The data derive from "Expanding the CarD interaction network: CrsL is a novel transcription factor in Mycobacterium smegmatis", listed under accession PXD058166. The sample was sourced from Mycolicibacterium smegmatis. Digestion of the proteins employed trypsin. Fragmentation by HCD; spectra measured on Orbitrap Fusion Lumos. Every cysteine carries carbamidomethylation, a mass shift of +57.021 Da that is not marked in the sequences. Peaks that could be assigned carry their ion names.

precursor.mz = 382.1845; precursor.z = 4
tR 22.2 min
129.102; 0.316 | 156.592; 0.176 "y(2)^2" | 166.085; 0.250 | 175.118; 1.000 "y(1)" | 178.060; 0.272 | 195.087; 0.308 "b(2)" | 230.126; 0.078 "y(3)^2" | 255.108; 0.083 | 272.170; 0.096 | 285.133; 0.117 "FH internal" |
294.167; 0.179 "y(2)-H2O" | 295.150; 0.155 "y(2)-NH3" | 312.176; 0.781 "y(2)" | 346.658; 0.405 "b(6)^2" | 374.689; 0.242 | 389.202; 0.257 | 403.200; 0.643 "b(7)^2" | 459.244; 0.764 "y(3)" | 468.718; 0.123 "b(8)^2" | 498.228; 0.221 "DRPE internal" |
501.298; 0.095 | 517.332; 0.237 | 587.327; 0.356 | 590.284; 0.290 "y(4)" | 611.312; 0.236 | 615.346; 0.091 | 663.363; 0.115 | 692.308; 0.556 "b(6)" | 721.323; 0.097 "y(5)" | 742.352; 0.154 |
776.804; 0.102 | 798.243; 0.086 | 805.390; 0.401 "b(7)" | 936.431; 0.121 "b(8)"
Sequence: GHDRPEIMMFHR, probability 99%
Elemental formula: C65H100N22O17S2
Error: +0.7 ppm
Explained intensity: 68%
Bonds covered: 7 of 11
Source protein: Proline rich protein (MSMEG_6254, A0R5N5)
Organism: Mycolicibacterium smegmatis
Residues the ladder does not order: G1-H2, D3-E6